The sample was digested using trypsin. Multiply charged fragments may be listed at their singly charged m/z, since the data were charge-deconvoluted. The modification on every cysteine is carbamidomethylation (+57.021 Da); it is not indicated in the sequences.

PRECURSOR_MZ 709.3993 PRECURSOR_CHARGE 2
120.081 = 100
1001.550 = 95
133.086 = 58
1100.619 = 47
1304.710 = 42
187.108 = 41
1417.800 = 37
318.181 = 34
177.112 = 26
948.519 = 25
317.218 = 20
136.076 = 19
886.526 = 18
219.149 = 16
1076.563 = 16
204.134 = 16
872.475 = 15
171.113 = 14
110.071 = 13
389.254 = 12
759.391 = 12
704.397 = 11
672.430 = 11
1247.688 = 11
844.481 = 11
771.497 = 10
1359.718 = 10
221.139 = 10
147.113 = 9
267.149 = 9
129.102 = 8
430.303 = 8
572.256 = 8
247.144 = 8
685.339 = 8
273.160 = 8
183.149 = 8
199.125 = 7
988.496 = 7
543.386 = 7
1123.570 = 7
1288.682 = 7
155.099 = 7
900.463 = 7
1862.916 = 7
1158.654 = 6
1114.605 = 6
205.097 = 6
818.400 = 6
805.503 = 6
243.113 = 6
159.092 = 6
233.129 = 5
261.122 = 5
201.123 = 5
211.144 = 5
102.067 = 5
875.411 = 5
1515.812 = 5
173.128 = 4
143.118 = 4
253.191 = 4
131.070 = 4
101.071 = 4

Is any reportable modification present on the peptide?
No, nothing to report.

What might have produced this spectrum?
1) IGFVDDVELILGK (near certain)

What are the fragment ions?
mz,ion
120.081,F immonium
129.102,y1-H2O
143.118,a2
147.113,y1
171.113,b2
187.108,y2-NH3
204.134,y2
205.097,int. GF
219.149,int. FV-CO
247.144,int. FV
317.218,y3
318.181,b3
430.303,y4
543.386,y5
672.430,y6
771.497,y7
875.411,b8
886.526,y8
988.496,b9
1001.550,y9
1100.619,y10
1247.688,y11
1304.710,y12
1417.800,parent

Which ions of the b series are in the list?
b2, b3, b8 and b9.

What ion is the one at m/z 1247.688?
The ion y11 gives the peak at m/z 1247.688; it corresponds to the last 11 residues (FVDDVELILGK), charge 1+.

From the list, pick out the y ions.
y1, y2, y3, y4, y5, y6, y7, y8, y9, y10, y11 and y12.